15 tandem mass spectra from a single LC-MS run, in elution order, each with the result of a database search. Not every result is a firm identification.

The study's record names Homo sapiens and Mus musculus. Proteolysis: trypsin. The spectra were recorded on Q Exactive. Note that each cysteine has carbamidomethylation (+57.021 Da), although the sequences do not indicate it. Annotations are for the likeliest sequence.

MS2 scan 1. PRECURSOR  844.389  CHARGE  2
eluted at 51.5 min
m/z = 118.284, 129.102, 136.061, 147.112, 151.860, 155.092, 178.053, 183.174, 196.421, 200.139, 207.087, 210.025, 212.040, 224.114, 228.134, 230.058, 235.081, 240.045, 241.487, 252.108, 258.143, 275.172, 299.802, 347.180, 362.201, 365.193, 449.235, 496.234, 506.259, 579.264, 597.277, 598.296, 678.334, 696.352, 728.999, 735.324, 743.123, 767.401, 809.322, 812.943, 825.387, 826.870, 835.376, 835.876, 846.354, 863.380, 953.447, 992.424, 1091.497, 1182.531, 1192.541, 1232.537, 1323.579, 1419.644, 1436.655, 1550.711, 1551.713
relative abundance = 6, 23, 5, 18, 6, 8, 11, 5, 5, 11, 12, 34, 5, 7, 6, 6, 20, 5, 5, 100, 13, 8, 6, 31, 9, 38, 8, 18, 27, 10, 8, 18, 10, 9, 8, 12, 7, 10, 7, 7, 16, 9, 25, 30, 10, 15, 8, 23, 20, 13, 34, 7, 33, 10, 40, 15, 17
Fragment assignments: y1 +K (147.112), y2 +Q (275.172), y3 +S (362.201), y4 +S (449.235), y5 +G (506.259), y7 +NN[Deamidated] (735.324), y8 +Q (863.380), y9 +E (992.424), y10 +V (1091.497), y11 +T (1192.541), y12 +M (1323.579), y13 +L (1436.655), y14 +N (1550.711), b2 +HN (252.108), b3 +L (365.193), b4 +M (496.234), b5 +T (597.277), b6 +V (696.352), b7 +E (825.387), b8 +Q (953.447), b10 +NN[Deamidated] (1182.531), y1-H2O (129.102), y2-NH3 (258.143), y8-NH3 (846.354), y13-NH3 (1419.644), b2-NH3 (235.081), b3-H2O (347.180), b5-H2O (579.264), b6-H2O (678.334), a2 (224.114), p-H2O++ (835.376), p-NH3++ (835.876), int. NL-CO (200.139), int. NL (228.134), y14 M+1 (1551.713)
Proposed peptide: HNLMTVEQNN[Deamidated]GSSQK - 98%
PTMs: deamidation on N10 | Observed mass: 1686.763 Da | Order not shown by the fragments: N9-N10

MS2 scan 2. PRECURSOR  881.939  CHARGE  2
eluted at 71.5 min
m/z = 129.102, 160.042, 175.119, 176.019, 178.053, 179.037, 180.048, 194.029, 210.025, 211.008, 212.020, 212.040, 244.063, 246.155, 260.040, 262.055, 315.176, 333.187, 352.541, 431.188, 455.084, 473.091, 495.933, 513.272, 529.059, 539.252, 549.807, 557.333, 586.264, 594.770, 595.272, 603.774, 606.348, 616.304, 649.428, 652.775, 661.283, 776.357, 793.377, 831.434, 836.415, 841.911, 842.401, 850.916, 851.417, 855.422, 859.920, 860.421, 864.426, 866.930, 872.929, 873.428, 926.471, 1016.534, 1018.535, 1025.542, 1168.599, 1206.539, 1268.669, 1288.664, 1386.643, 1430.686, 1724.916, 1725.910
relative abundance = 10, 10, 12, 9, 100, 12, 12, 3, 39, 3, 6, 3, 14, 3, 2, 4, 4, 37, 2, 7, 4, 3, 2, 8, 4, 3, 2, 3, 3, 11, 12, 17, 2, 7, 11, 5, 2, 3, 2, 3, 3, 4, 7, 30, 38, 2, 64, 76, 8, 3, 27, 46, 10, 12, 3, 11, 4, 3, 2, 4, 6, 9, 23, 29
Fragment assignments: none
Proposed peptide: unidentified
Observed mass: 1761.863 Da

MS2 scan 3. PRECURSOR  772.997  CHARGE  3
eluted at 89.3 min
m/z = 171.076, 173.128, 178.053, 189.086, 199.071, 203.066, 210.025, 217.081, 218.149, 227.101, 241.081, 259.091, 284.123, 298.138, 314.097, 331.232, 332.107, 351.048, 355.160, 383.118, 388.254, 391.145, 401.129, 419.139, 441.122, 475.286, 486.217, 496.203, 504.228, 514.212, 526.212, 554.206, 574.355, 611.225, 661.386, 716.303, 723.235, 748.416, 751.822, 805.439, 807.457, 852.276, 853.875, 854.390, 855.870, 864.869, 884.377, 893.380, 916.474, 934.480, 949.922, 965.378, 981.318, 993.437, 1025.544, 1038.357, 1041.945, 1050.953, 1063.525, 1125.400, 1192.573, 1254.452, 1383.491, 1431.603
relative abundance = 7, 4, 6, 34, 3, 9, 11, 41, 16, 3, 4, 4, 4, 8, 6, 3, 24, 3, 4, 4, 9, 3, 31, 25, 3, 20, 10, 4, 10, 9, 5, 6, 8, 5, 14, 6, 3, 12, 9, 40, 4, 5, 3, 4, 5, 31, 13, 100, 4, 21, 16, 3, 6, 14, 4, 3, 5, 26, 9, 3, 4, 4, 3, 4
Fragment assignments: none
Proposed peptide: unassigned
Observed mass: 2315.969 Da

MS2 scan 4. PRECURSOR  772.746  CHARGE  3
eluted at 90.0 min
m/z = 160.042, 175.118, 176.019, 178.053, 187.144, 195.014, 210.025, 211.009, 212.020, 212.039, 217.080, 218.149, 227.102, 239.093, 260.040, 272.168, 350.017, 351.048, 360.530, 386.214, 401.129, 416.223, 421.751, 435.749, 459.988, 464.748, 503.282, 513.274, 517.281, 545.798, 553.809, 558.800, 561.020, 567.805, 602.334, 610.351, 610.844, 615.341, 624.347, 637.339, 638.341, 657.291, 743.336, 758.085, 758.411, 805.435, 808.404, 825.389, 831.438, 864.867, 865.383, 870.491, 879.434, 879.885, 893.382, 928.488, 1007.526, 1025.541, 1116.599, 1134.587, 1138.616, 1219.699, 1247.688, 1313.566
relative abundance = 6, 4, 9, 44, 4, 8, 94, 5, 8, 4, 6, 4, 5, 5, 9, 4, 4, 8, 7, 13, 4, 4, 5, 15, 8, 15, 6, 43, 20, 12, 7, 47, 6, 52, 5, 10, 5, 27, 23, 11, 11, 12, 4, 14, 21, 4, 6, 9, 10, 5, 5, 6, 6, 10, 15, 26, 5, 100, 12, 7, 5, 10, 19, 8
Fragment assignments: none
Proposed peptide: not identified
Observed mass: 2315.216 Da

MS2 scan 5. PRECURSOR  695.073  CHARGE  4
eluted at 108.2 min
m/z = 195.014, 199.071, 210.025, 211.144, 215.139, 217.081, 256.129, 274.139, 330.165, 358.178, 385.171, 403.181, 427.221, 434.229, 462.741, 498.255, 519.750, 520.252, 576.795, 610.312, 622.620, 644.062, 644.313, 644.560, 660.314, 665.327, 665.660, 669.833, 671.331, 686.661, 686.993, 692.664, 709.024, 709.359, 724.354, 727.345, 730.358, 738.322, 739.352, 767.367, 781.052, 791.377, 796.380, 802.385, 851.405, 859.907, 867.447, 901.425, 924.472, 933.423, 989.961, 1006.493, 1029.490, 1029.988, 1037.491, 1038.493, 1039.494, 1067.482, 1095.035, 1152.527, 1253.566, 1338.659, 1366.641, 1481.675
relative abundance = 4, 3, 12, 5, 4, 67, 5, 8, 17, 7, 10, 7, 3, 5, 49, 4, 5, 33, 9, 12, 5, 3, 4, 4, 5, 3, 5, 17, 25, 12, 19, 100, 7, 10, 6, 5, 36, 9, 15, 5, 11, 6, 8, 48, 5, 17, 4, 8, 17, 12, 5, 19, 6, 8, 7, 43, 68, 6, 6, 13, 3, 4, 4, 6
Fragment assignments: none
Proposed peptide: not identified
Observed mass: 2776.263 Da

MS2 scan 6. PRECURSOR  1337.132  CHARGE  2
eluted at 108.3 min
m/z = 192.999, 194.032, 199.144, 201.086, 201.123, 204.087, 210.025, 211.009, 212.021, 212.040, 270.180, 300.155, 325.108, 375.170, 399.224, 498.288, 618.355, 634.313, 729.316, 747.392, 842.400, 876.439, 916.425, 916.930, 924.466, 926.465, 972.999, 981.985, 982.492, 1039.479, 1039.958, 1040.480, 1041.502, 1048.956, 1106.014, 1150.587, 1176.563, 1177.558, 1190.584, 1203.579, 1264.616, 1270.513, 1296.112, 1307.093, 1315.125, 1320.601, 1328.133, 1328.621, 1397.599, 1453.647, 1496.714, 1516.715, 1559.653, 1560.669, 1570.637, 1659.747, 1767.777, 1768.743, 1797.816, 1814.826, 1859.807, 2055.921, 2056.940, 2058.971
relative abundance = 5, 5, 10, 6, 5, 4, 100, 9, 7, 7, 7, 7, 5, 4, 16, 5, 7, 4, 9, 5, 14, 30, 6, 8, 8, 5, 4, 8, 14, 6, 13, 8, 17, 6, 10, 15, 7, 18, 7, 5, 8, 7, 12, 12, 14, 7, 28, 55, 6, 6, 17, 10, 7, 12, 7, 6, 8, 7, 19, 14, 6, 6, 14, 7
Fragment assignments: y5 (618.355), y6 +E (747.392), y7 +E (876.439), y9 +WN[Deamidated] (1177.558), y15++ (916.425), y17++ +HI (1041.502), y18++ +E (1106.014), b6 (729.316), b7 +I (842.400), b13 (1496.714), b15 +WN[Deamidated] (1797.816), b17 +EE (2055.921), y13-H2O (1659.747), y15-NH3 (1814.826), p-H2O++ (1328.133), p-NH3++ (1328.621), y15++ M+1 (916.930)
Proposed peptide: LGYEEHIPGQTRDWN[Deamidated]EELQTTR - 90%
PTMs: deamidation on N15 | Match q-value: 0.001 | Observed mass: 2672.249 Da | Order not shown by the fragments: L1-E4, P8-D13, W14-N15, L18-R22

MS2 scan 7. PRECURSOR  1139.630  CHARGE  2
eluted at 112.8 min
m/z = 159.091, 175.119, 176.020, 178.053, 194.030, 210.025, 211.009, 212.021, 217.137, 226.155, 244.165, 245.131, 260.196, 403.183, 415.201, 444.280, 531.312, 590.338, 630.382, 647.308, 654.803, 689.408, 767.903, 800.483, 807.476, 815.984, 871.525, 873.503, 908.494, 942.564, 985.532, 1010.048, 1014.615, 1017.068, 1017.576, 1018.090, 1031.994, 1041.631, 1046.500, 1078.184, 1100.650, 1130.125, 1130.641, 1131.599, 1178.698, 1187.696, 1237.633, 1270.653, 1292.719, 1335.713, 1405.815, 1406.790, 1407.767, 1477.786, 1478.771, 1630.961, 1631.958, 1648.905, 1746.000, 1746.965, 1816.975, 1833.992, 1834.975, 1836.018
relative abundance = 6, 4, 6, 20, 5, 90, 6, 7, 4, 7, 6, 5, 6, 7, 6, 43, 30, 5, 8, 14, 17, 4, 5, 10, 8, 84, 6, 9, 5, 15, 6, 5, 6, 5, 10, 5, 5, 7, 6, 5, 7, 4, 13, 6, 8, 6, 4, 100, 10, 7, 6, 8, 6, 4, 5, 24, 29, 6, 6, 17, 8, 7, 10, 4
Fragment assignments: y2 +LK (260.196), y4 +PS (444.280), y5 +S (531.312), y6 +V (630.382), y8 +GL (800.483), y9 +A (871.525), y10 +A (942.564), y11 +V (1041.631), y12 +H (1178.698), y13 +N (1292.719), y14 +L (1405.815), y16 +PK (1630.961), y16++ (815.984), y17 +D (1746.000), y17++ (873.503), y20++ +STV (1017.068), b2 +LM (245.131), b6 (647.308), b9 +PKL (985.532), b12 +NHV (1335.713), b14 +AA (1477.786), b15++ +G (767.903), b17 +LV (1746.965), b18 +S (1833.992), y16-NH3++ (807.476), b4-H2O (415.201), b18-NH3 (1816.975), b18-H2O++ (908.494), a2 (217.137), p-H2O++ (1130.125), int. PK (226.155), int. STVD (403.183), int. PKLNH (590.338), int. PKLNHV (689.408), y20++ M+1 (1017.576), y16 M+1 (1631.958)
Proposed peptide: LMSTVDPKLNHVAAGLVSPSLK at M+1 - 90%
PTMs: none | Observed mass: 2277.245 Da (M+1 peak) | Order not shown by the fragments: L1-M2, S3-V5, P7-K8, P19-S20, L21-K22

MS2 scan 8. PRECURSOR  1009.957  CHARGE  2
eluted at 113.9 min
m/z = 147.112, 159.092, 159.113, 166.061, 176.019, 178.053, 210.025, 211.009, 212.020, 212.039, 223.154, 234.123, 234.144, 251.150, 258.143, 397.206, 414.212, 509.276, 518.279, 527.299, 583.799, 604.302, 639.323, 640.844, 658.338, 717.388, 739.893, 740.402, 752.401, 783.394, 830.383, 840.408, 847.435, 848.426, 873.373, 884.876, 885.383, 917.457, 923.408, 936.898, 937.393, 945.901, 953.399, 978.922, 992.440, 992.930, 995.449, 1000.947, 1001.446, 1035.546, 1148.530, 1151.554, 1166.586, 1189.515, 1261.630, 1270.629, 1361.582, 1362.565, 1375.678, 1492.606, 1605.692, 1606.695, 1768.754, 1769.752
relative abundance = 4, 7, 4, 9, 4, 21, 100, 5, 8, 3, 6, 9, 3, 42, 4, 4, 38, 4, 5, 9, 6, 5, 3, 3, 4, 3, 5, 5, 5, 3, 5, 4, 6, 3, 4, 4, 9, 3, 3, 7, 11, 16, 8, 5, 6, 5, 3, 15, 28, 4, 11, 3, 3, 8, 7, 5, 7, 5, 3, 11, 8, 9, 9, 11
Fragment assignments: y1 +K (147.112), y5 (604.302), y6 +L (717.388), y8 +EA (917.457), y10 +YA (1151.554), y12 +GD[Cation:K] (1361.582), y13 +M (1492.606), y14 +I (1605.692), y15 +Y (1768.754), y15++ (884.876), y16++ +H (953.399), b2 +LH (251.150), b3 +Y (414.212), b4 +I (527.299), b5 +M (658.338), b16++ (936.898), y2-NH3 (258.143), a2 (223.154), p-H2O++ (1000.947), p-NH3++ (1001.446), b16++ M+1 (937.393), y14 M+1 (1606.695), y15 M+1 (1769.752)
Proposed peptide: LHYIMGDYAEALSNQQK + a potassium ion in place of a proton (+37.956 Da) (site open) - 90%
Observed mass: 2017.899 Da

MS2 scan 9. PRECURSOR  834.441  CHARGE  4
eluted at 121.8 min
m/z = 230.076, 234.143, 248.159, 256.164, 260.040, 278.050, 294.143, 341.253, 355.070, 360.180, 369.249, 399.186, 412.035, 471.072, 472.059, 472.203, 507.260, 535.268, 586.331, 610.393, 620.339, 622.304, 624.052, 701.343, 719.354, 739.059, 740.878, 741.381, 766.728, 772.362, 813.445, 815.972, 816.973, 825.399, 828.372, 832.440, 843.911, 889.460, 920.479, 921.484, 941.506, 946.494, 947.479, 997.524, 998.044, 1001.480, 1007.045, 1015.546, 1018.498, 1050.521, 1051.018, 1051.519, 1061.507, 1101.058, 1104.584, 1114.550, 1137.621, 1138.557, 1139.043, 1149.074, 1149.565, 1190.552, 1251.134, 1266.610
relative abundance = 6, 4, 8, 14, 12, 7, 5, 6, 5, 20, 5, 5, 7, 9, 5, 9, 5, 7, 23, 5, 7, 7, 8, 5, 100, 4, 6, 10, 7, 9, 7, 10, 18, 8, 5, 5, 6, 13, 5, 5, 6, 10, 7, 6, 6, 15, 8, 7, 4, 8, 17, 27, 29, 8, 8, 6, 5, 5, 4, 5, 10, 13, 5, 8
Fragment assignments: y2 +TK (248.159), y5 +SAE (535.268), y6 +S (622.304), y7 +P (719.354), y7++ (360.180), y8 +L (832.440), y9 +G (889.460), y10 +G (946.494), y11 +N[Deamidated] (1061.507), y12 +E (1190.552), b3 +LAA (256.164), b4 +L (369.249), b6 +QL (610.393), b19++ (1015.546), b24++ (1251.134), y7-H2O (701.343), b19-NH3++ (1007.045), a4 (341.253), int. N[Deamidated]GG (230.076), int. PSSAE (472.203)
Proposed peptide: LAALQLMQQKASKVETTTSLEN[Deamidated]GGLPSSAETK at M+2 - 90%
PTMs: deamidation on N22 | Observed mass: 3333.735 Da (M+2 peak) | Order not shown by the fragments: L1-A3, Q5-L6, M7-S19, S28-E30, T31-K32

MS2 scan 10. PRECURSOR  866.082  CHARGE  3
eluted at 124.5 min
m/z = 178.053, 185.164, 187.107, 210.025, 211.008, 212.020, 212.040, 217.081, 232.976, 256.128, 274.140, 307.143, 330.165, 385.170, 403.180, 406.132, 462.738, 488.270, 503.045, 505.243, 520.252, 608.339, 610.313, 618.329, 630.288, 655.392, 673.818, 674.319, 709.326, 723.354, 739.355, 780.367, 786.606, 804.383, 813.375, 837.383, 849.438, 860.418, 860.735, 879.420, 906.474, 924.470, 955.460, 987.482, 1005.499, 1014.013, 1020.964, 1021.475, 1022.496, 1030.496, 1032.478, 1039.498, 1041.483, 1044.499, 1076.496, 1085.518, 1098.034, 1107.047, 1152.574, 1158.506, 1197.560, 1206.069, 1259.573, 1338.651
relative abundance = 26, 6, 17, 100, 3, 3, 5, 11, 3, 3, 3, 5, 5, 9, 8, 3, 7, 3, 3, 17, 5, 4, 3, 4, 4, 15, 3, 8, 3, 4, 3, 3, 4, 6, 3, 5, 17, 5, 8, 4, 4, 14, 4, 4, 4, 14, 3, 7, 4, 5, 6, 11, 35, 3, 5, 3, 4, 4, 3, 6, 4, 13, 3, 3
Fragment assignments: y4 (610.313), y5 +E (739.355), y7 +GK (924.470), y7++ (462.738), b2 +SV (187.107), b3 +S (274.140), b8 (879.420), b11 +HQD (1259.573), b11++ (630.288), y6-H2O (849.438), b3-H2O (256.128)
Proposed peptide: SVSELPIMHQDWLNGKEFKCR with a sodium ion in place of a proton (+21.982 Da); the site is not settled - 40%
Observed mass: 2595.224 Da

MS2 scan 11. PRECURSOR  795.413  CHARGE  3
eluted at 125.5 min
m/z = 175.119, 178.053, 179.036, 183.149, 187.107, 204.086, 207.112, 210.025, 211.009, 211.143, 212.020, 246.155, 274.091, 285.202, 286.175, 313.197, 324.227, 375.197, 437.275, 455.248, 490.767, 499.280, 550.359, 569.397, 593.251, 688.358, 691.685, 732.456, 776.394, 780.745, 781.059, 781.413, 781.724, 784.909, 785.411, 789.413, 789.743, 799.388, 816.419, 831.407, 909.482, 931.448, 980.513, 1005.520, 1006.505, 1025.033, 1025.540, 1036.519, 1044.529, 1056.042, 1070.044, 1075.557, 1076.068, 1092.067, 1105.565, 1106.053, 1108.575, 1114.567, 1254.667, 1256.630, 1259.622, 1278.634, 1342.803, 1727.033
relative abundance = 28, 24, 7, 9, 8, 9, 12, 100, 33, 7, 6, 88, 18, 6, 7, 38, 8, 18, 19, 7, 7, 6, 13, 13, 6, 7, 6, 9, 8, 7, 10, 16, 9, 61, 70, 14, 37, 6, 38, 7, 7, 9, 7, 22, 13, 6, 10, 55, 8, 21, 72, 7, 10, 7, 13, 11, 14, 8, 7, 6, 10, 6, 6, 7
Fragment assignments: none
Proposed peptide: not identified
Observed mass: 2383.217 Da

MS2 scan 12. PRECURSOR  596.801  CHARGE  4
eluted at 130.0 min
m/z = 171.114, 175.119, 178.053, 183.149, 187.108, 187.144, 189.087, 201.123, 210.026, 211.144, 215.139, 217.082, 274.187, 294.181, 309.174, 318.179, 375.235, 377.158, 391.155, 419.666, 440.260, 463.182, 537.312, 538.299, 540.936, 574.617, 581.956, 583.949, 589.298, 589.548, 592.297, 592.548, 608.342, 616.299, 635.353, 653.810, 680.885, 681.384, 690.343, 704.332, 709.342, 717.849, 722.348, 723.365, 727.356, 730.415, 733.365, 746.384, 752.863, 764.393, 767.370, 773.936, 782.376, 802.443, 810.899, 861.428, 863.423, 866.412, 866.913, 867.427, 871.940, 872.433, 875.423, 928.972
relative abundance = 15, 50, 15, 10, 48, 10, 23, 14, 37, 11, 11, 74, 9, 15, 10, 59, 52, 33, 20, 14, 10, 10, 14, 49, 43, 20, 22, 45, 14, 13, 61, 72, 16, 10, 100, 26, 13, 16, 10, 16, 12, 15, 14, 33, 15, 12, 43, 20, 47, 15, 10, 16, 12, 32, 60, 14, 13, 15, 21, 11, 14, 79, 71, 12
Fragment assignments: y1 +R (175.119), y2 +V (274.187), y3 +T (375.235), y4 +Y (538.299), y5 +P (635.353), y5++ (318.179), y6 +E (764.393), y11++ (680.885), y12++ +V (730.415), y13++ +S (773.936), y14++ +G (802.443), y19+++ (733.365), b2 +SV (187.108), b14++ (746.384), b15++ +E (810.899), b16++ +E (875.423), y5-H2O++ (309.174), b16-H2O++ (866.412), b16-NH3++ (866.913), p-H2O++++ (592.297), p-NH3++++ (592.548), int. GL (171.114), int. TV (201.123), y11++ M+1 (681.384)
Proposed peptide: SVEGLQEGSVLRVVEEPYTVR + a potassium ion in place of a proton (+37.956 Da) (site open) - 90%
Observed mass: 2383.175 Da

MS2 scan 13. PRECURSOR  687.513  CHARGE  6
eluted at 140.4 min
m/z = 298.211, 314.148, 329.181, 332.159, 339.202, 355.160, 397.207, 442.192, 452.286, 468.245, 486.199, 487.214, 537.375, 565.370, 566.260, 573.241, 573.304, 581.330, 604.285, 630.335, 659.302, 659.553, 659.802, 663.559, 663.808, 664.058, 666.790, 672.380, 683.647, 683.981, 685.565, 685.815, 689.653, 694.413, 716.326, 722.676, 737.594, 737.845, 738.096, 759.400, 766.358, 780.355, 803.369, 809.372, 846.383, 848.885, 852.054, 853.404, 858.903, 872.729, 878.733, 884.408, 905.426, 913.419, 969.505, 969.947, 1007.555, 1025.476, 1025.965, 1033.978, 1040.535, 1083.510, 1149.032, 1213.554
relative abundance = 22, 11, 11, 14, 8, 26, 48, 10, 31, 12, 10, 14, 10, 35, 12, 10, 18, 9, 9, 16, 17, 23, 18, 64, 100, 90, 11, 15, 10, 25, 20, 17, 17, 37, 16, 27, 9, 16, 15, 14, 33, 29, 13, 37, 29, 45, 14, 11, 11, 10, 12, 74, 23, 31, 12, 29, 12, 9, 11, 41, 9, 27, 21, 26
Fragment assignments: y7++ (487.214), y10++ +LMD (666.790), y11++ +V (716.326), y12++ +Q (780.355), y13++ +H (848.885), y13+++ (566.260), y14++ +I (905.426), y15++ +E (969.947), y16++ +Q (1033.978), y16+++ (689.653), y17++ +V (1083.510), y17+++ (722.676), b3 +ILA (298.211), b5 +PG (452.286), b6 +I (565.370), b7 +E (694.413), b10-H2O (1007.555), a6 (537.375), int. PFS-H2O (314.148), int. SLQ (329.181), int. PFS (332.159), int. LAPG (339.202), int. PQE (355.160), int. PGIE (397.207), int. SPQE (442.192), int. PFSLQ (573.304)
Proposed peptide: ILAPGIEPFSLQVSPQEM[Oxidation]VQEIHQVLMDREDTCHR at M+1 - 75%; or ILAPGIEPFSLQVSP[Oxidation]QEMVQEIHQVLMDREDTCHR at M+1 - 10%
Localization is not certain.
Observed mass: 4119.034 Da (M+1 peak)

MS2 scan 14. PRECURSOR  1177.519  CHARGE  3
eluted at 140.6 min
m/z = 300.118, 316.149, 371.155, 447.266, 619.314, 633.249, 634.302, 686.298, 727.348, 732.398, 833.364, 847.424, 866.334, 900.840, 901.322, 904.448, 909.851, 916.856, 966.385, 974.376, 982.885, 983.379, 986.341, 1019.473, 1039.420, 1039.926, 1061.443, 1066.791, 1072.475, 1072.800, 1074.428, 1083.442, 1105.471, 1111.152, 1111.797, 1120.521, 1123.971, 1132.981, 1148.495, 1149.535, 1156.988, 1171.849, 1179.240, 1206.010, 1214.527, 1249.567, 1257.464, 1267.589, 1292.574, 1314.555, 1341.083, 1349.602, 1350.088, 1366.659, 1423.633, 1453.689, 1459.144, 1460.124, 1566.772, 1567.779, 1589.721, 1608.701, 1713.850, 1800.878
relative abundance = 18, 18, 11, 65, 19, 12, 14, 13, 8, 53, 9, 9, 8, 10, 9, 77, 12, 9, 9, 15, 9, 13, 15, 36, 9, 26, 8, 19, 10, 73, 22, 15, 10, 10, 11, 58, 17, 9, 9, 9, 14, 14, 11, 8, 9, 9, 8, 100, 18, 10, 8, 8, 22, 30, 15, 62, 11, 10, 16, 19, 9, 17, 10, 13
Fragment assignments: y4 (447.266), y6 +GD (619.314), y7 +L (732.398), y8 +D (847.424), y9 +G (904.448), y10 +D (1019.473), y11 +T (1120.521), y12 +F (1267.589), y12++ (634.302), y13 +V (1366.659), y14 +S (1453.689), y14++ (727.348), y15 +L (1566.772), y16 +F (1713.850), y17 +S (1800.878), y22++ (1214.527), y24++ +GV (1292.574), y25++ +N (1349.602), y30+++ (1072.475), b3 +SLD (316.149), b7 (686.298), b8 +F (833.364), y22-NH3++ (1206.010), y25-NH3++ (1341.083), p-NH3+++ (1171.849), int. DPS (300.118), int. PSDA (371.155), y15 M+1 (1567.779)
Proposed peptide: SLDPSDAFNGVDCNSLSFLSVFTDGDLGDSGKR + a potassium ion in place of a proton (+37.956 Da) (site open) - 90%
Observed mass: 3529.535 Da

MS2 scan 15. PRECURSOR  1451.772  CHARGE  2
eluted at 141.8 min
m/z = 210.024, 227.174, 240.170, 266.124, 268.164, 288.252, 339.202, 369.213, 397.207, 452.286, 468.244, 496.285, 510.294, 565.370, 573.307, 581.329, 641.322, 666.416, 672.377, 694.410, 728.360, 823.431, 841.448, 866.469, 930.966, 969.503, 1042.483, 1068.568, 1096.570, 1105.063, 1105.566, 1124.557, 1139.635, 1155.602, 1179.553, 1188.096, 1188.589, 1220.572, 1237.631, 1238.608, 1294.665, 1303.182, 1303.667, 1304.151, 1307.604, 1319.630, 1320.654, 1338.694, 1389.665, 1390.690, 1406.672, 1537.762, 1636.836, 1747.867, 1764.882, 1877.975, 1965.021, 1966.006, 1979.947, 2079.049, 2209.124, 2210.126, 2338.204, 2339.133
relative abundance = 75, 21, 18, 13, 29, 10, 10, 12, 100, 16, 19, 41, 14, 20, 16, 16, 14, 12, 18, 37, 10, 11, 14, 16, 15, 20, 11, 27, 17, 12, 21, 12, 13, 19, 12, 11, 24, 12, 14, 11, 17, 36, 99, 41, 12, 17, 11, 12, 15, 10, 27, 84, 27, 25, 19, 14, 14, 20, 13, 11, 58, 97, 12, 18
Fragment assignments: y4 (496.285), y7 +QEI (866.469), y9 +MV (1096.570), y13 (1537.762), y14 +V (1636.836), y15 +Q (1764.882), y16 +L (1877.975), y17 +S (1965.021), y19 +PF (2209.124), y19++ (1105.063), y23++ (1303.182), y24++ +A (1338.694), b2 +IL (227.174), b5 +APG (452.286), b6 +I (565.370), b7 +E (694.410), y15-NH3 (1747.867), y16-NH3++ (930.966), y23-NH3++ (1294.665), a7 (666.416), int. PGI (268.164), int. LAPG (339.202), int. PGIE (397.207), y19++ M+1 (1105.566), y19 M+1 (2210.126)
Proposed peptide: ILAPGIEPFSLQVSPQEMVQEIHQVL - 99%
PTMs: none | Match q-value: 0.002 | Observed mass: 2901.529 Da | Order not shown by the fragments: P4-G5, P8-F9, S14-E17, M18-V19, Q20-I22, H23-L26